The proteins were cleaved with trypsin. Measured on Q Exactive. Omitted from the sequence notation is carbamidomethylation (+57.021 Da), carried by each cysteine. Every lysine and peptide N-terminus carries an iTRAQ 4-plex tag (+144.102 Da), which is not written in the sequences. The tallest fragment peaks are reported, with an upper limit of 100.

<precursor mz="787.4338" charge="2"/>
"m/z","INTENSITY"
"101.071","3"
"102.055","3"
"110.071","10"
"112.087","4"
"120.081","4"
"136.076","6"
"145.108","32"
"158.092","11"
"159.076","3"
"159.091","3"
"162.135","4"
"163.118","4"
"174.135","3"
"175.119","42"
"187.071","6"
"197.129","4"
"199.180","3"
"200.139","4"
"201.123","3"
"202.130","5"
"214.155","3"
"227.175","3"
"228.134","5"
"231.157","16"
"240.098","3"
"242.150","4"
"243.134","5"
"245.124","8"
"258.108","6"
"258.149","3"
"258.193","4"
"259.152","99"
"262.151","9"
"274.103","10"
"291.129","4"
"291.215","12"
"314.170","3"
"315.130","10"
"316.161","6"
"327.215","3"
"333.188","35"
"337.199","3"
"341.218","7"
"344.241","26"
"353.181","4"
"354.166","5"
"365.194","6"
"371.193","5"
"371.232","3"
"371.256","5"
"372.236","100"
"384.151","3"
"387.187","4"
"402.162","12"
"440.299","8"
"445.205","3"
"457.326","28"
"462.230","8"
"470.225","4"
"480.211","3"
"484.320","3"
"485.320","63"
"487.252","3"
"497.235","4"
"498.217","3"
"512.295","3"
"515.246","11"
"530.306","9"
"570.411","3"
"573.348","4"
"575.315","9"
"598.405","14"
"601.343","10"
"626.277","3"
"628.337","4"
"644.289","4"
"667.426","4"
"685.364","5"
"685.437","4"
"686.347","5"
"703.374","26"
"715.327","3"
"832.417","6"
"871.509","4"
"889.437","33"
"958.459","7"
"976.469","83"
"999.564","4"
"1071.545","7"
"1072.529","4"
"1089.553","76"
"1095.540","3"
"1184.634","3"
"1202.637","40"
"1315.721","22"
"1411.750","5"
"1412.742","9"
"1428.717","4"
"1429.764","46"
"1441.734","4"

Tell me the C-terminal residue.
Arginine, written R.

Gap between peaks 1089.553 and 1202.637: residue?
The two peaks differ by 113.084; this matches leucine or isoleucine (L/I), residue mass 113.084.

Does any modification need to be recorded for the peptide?
No, none.

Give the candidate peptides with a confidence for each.
1. NLLLSGEQLEASR - confident

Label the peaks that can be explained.
175.12 y1, 262.15 y2, 333.19 y3, 462.23 y4, 575.32 y5, 703.37 y6, 832.42 y7, 889.44 y8, 976.47 y9, 1089.55 y10, 1202.64 y11, 1315.72 y12, 259.15 b1, 372.24 b2, 485.32 b3, 598.41 b4, 685.44 b5, 999.56 b8, 158.09 y1-NH3, 245.12 y2-NH3, 316.16 y3-NH3, 445.21 y4-NH3, 685.36 y6-H2O, 686.35 y6-NH3, 958.46 y9-H2O, 1071.55 y10-H2O, 1072.53 y10-NH3, 1184.63 y11-H2O, 667.43 b5-H2O, 231.16 a1, 344.24 a2, 457.33 a3, 570.41 a4, 159.08 internal AS, 187.07 internal GE, 199.18 internal LL-CO, 201.12 internal LS, 214.16 internal QL-CO, 227.18 internal LL, 240.10 internal EQ-H2O, 242.15 internal QL, 243.13 internal LE, 258.11 internal EQ, 274.10 internal SGE, 314.17 internal LEA, 315.13 internal GEQ, 353.18 internal EQL-H2O, 371.19 internal EQL, 371.23 internal LLSG, 387.19 internal LSGE, 402.16 internal SGEQ, 101.07 immonium Q, 102.06 immonium E, 112.09 immonium R-NH3, 145.11 tag ion

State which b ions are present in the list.
b1, b2, b3, b4, b5 and b8.

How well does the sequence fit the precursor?
Error -4.0 ppm vs. calculated m/z 787.4369.

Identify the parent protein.
Sideroflexin-3 (Sfxn3, Q91V61), residues 35 to 47.